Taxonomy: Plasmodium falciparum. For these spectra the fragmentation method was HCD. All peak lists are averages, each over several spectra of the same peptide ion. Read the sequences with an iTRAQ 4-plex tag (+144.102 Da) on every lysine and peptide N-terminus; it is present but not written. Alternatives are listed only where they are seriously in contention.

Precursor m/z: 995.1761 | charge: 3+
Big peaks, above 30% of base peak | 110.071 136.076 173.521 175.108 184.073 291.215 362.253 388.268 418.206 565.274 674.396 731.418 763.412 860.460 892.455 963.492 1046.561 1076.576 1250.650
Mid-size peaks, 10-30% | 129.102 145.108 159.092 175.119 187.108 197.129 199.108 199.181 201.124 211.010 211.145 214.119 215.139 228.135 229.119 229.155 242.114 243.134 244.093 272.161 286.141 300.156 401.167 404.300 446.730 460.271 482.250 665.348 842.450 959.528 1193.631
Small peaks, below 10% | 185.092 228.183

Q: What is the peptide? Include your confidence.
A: SADFVVEAIGDDVGTLGFSVEGPSQAK
Match confidence: 99%

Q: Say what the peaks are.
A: [(291.215, "y1"), (362.253, "y2"), (674.396, "y5"), (731.418, "y6"), (860.460, "y7"), (959.528, "y8"), (1046.561, "y9"), (1193.631, "y10"), (1250.650, "y11"), (418.206, "b3"), (565.274, "b4"), (763.412, "b6"), (892.455, "b7"), (963.492, "b8"), (1076.576, "b9"), (842.450, "y7-H2O"), (185.092, "internal-PS"), (187.108, "internal-SV"), (197.129, "internal-TL-H2O"), (201.124, "internal-VE-CO"), (215.139, "internal-TL"), (229.119, "internal-VE"), (242.114, "internal-GPS"), (272.161, "internal-GTL"), (286.141, "internal-IGD"), (300.156, "internal-VEA"), (401.167, "internal-IGDD"), (145.108, "tag ion")]

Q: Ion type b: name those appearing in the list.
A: b3, b4, b6, b7, b8 and b9.

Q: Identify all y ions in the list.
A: y1, y2, y5, y6, y7, y8, y9, y10 and y11.

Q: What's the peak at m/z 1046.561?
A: m/z 1046.561 corresponds to y9, i.e. the last 9 residues (SVEGPSQAK), charge 1+.